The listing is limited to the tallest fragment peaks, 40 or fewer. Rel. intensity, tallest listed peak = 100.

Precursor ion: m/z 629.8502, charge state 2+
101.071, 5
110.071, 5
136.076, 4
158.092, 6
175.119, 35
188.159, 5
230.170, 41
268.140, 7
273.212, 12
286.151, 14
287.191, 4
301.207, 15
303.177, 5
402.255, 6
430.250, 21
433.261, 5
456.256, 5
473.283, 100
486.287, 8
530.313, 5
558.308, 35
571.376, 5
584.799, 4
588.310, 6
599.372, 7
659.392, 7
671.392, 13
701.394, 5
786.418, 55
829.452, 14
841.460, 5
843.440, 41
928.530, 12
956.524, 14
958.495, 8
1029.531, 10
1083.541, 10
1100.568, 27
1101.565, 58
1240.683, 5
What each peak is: 175.12 y1, 303.18 y2, 473.28 y4, 588.31 y5, 701.39 y6, 829.45 y7, 958.50 y8, 301.21 b1, 430.25 b2, 558.31 b3, 671.39 b4, 786.42 b5, 843.44 b6, 956.52 b7, 158.09 y1-17, 286.15 y2-17, 456.26 y4-17, 273.21 a1, 402.26 a2, 530.31 a3, 928.53 a7, 101.07 Imm-Q, 230.17 intact tag
Putative peptide: (tmt)-AEQLDGLQR, probability 99%
Chemical formula: C50[13C]4H92N15[15N]O18 | Calculated mass: 1257.6880 Da | Precursor mass error: -1.7 ppm | Intensity explained: 73% | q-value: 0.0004 | Protein: 3'-5' exoribonuclease HELZ2 (Helz2, E9QAM5) | Residues: 252-260 | Species: Mus musculus | Measured neutral mass: 1257.686 Da | Order taken from the database: none

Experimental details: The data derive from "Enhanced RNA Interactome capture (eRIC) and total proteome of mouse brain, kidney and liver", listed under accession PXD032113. Species: Mus musculus. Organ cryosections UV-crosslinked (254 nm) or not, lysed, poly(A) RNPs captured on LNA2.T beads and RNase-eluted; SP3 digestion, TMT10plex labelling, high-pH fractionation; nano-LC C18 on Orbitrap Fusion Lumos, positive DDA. Sample details: strain: C57BL/6J; genotype: wild type. Proteins were cut into peptides with trypsin. MS instrument: Orbitrap Fusion Lumos.